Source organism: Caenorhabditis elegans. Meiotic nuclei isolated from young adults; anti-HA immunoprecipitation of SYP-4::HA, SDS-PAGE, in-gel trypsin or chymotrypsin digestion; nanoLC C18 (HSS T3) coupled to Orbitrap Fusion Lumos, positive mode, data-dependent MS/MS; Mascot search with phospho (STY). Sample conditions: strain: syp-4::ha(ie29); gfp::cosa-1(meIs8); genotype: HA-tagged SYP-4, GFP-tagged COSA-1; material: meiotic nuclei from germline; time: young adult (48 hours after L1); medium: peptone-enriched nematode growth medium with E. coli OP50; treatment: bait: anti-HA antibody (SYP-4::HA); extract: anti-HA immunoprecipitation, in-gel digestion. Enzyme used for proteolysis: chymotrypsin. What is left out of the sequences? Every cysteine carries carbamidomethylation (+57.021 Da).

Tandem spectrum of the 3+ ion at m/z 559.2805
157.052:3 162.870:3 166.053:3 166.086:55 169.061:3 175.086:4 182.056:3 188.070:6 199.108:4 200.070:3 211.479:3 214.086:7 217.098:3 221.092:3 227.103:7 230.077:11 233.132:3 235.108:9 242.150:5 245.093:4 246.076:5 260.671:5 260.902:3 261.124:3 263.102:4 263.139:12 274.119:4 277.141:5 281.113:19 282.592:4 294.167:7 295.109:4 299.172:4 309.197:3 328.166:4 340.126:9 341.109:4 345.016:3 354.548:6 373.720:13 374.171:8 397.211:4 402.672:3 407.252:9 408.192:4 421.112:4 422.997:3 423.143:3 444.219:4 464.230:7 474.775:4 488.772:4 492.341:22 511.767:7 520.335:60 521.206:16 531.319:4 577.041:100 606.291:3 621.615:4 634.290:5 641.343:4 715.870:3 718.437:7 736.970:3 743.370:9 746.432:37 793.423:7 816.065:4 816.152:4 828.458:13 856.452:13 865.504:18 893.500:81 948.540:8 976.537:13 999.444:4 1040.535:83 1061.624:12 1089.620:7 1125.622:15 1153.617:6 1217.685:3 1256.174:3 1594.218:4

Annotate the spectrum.
b8 1040.535; b7 893.500; b4 520.335; y1 166.086; b6 746.432; a4 492.341; y2 281.113; a7 865.504; internal PEFM[+15.9949] 521.206; a9 1125.622; b8-CH4SO 976.537; b6 2+ 373.720; internal GGD 230.077; b3 407.252; internal PEF 374.171; b8-H2O 2+ 511.767; b2 294.167; b9-CH4SO 1089.620; internal PE 227.103; a6 718.437; b9 1153.617; b2-NH3 277.141; internal PEFM[+15.9949]I 634.290; internal IQ 242.150; b4 2+ 260.671; b10 2+ 641.343; internal FM[+15.9949] 295.109; internal PE-CO 199.108; y2-H2O 263.102; internal IQG 299.172; b10-CH4SO 1217.685; b5 2+ 309.197

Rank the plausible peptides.
HRIIPEFM[+15.9949]IQGGDF
Match probability: 0.99
Could also be: n/a

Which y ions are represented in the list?
y1 and y2.